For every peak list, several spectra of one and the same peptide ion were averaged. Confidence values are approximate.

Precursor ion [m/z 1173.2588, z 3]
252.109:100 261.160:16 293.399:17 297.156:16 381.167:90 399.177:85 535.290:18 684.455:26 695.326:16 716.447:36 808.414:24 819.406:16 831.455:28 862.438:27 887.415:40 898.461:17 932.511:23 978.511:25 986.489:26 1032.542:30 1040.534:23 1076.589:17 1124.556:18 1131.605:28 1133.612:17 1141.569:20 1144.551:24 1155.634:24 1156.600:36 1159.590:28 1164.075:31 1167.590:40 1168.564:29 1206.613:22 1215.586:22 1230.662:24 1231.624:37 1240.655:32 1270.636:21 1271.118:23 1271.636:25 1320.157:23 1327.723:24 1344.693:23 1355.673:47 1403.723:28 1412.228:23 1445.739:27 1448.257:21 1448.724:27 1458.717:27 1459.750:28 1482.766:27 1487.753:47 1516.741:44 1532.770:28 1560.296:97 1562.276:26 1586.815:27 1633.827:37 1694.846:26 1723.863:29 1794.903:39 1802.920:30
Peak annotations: 716.447 (y6); 1327.723 (y11); 1487.753 (y12); 1586.815 (y13); 1040.534 (y18++); 1270.636 (y22++); 1320.157 (y23++); 1355.673 (y24++); 1412.228 (y25++); 1560.296 (y28++); 1633.827 (y29++); 252.109 (b2); 399.177 (b3); 695.326 (b6); 808.414 (b7); 978.511 (b9); 1723.863 (b16); 862.438 (b16++); 1794.903 (b17); 1131.605 (y20-H2O++); 1403.723 (y25-NH3++); 381.167 (b3-H2O); 1167.590 (precursor-NH3+++); 297.156 (internal-PQA); 1271.118 (y22++ iso1); 1271.636 (y22++ iso2)
Top candidate: HNFPQAIAVEMEATAIAHVC(cam)HNFNVPFVVVR (0.90)
Mods: carbamidomethylation on C20
Formula: C159H241N45O42S2
Monoisotopic mass: 3516.7547 Da
Backbone bonds with an ion: 13 of 30
Protein match: 5'-methylthioadenosine/S-adenosylhomocysteine nucleosidase (mtnN, P0AF12)
Position in protein: 163-193
Residues whose order the peaks leave open: H1-N2, P4-A6, E10-A13, T14-I16, H21-V25, P26-R31

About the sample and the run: The sample originates from Escherichia coli. Fragmentation was done with HCD.